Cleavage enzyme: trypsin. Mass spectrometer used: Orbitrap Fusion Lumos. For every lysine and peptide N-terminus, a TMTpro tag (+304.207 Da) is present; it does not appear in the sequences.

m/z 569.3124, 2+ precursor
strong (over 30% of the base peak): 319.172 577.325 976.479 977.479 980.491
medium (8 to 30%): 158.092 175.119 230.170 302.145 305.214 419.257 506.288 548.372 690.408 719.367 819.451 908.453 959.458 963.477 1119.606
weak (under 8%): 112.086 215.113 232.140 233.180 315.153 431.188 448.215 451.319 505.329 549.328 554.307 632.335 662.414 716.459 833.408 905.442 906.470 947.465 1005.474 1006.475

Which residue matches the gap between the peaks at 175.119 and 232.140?
They sit 57.021 apart, and that matches glycine (G) (residue mass 57.021).

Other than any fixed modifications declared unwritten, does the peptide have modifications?
Modifications to report: none.

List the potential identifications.
NSAIESGR [0.99]

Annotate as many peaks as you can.
112.086 [immonium R-NH3]; 158.092 [y1-NH3]; 175.119 [y1]; 215.113 [y2-NH3]; 232.140 [y2]; 302.145 [y3-NH3]; 305.214 [tag ion]; 319.172 [y3]; 419.257 [b1]; 431.188 [y4-NH3]; 448.215 [y4]; 506.288 [b2]; 549.328 [a3]; 577.325 [b3]; 632.335 [y6]; 662.414 [a4]; 690.408 [b4]; 719.367 [y7]; 819.451 [b5]

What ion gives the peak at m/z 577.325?
The peak at m/z 577.325 comes from b3, that is, the first 3 residues (NSA), charge 1+.